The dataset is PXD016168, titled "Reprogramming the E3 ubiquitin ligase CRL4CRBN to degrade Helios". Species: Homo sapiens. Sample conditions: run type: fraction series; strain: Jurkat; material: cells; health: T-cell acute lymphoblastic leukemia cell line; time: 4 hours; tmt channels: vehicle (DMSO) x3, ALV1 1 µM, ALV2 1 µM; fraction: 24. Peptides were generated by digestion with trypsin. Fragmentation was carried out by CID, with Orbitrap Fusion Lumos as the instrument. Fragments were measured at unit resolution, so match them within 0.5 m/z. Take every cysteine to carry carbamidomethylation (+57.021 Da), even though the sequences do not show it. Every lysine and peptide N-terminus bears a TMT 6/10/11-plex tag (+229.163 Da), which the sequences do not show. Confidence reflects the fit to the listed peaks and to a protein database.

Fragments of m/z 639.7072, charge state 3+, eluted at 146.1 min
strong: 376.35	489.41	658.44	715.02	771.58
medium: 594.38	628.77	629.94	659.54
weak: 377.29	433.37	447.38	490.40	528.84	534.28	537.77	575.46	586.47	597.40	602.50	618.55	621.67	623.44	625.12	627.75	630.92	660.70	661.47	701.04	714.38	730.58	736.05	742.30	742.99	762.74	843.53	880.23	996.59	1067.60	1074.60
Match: DLQQESSGIAGILK [confident]
PTMs: only the fixed ones | Precursor error: +0.7 ppm | Share of listed intensity explained: 78% | From protein: Prolyl endopeptidase (PREP, P48147) | Measured neutral mass: 1916.100 Da | Termini: one end was not made by the enzyme | Residues whose order the peaks leave open: D1-Q3, S6-G8
Assignments:
b13 2+: 771.58
b12 2+: 715.02
y1: 376.35
y2: 489.41
b11 2+: 658.44
b10 2+: 629.94
y4: 659.54
b9 2+: 594.38
y3: 602.50
y4 M+1: 660.70
b5: 843.53
y1 M+1: 377.29
b4: 714.38
b3: 586.47
y2 M+1: 490.40
b8: 1074.60